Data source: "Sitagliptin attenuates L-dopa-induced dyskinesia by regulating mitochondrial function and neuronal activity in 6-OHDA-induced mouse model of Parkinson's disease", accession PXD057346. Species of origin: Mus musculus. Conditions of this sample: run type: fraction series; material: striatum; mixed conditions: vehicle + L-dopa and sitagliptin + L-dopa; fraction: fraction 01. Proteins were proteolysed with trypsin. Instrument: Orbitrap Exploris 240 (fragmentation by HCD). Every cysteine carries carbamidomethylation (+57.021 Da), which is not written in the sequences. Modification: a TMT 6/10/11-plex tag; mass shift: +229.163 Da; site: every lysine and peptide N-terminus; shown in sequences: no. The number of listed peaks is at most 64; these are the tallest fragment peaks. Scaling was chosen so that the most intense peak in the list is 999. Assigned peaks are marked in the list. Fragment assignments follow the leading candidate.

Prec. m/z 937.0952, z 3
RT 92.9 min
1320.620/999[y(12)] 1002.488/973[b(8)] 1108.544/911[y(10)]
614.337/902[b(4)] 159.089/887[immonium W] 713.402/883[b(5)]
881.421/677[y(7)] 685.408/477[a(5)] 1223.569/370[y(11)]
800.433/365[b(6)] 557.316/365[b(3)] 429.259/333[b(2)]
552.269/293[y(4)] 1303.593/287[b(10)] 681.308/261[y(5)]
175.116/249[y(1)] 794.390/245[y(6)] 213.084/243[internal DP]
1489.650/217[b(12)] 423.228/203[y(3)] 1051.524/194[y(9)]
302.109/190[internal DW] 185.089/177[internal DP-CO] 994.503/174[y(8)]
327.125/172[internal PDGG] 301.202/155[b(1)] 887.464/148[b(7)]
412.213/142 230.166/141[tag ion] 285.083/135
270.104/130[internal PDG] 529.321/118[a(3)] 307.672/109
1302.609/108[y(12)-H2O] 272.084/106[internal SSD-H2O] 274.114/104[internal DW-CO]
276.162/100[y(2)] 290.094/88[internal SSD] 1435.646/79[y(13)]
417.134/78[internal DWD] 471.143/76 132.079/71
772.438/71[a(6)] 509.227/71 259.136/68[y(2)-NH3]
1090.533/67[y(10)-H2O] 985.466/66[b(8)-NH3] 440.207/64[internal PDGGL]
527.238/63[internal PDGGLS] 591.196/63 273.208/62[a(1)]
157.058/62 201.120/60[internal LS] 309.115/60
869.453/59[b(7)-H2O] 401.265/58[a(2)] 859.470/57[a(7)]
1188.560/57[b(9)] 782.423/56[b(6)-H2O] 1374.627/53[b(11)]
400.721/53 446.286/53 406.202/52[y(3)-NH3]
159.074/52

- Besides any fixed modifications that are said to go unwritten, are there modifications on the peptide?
  No modifications to list.

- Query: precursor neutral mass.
  In daltons, 2808.264, from (m/z − 1.00728) × 3.

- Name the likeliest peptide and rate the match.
  AQQGVSSDWDADPDGGLSLEEFTR
Conf.: 99%

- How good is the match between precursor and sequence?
  theoretical_mz=937.1087; error=-14.4 ppm.

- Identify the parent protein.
  Mitochondrial adenyl nucleotide antiporter SLC25A23 (Slc25a23, Q6GQS1), residues 49 to 72.

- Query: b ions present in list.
  b1, b2, b3, b4, b5, b6, b7, b8, b9, b10, b11 and b12.

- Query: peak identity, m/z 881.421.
  What appears at m/z 881.421 is y(7), namely the last 7 residues (SLEEFTR), charge 1+.